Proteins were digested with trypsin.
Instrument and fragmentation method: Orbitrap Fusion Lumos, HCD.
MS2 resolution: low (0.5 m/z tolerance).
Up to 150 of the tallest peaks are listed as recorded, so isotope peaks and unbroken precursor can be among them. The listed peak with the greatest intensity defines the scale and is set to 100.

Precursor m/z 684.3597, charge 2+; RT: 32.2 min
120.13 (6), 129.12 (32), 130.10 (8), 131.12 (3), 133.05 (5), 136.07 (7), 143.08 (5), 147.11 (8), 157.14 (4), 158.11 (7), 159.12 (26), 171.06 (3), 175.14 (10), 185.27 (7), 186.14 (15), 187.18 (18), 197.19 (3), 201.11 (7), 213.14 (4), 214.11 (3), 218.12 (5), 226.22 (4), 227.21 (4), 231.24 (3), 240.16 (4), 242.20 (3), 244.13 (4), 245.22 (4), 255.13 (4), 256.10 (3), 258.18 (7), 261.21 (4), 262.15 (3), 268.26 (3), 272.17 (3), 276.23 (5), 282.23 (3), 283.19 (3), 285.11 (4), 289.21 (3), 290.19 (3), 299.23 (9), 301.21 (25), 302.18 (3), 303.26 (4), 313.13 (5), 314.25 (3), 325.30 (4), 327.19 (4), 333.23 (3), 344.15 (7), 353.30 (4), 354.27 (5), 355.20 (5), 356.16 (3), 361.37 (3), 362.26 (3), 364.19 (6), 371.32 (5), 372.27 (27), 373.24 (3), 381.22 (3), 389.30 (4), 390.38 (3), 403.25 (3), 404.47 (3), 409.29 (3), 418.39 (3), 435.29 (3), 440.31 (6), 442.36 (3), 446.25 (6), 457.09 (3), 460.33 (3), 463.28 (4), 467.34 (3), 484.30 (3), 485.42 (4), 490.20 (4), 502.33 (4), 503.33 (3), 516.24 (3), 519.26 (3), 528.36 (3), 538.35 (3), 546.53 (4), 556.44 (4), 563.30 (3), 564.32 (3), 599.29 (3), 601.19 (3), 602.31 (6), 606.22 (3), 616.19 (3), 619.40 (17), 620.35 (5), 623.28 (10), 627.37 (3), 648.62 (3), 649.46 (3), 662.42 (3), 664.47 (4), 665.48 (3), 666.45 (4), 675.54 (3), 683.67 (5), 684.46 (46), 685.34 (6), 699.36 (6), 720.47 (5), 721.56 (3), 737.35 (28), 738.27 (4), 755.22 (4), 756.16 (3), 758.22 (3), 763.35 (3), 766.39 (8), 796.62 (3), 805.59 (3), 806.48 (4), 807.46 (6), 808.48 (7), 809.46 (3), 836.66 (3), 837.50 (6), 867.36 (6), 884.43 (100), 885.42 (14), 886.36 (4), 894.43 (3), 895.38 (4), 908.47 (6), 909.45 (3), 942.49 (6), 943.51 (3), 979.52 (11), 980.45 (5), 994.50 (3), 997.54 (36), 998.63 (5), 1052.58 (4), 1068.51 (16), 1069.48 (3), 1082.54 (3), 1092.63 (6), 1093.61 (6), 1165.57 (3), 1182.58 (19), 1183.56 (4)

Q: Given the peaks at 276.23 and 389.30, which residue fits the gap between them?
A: The distance between the peaks is 113.07, which fits the residue mass of leucine or isoleucine (L/I), 113.08.

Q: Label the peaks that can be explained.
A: 147.11 -> y1 +K, 364.19 -> y3 +C[Carbamidomethyl]G, 435.29 -> y4 +A, 619.40 -> y6 +PS, 766.39 -> y7 +F, 837.50 -> y8 +A, 908.47 -> y9 +A, 979.52 -> y10 +A, 1092.63 -> y11 +I, 276.23 -> b2 +KF, 389.30 -> b3 +I, 460.33 -> b4 +A, 129.12 -> y1-H2O, 186.14 -> y2-H2O, 187.18 -> y2-NH3, 301.21 -> y6-H2O 2+, 258.18 -> b2-H2O, 371.32 -> b3-H2O, 372.27 -> b3-NH3, 442.36 -> b4-H2O, 361.37 -> a3, 120.13 -> imm F, 373.24 -> b3-NH3 isotope, 909.45 -> y9 isotope, 980.45 -> y10 isotope, 1093.61 -> y11 isotope

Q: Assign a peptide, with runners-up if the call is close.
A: {"KFIAAAFPSAC[Carbamidomethyl]GK": 0.99}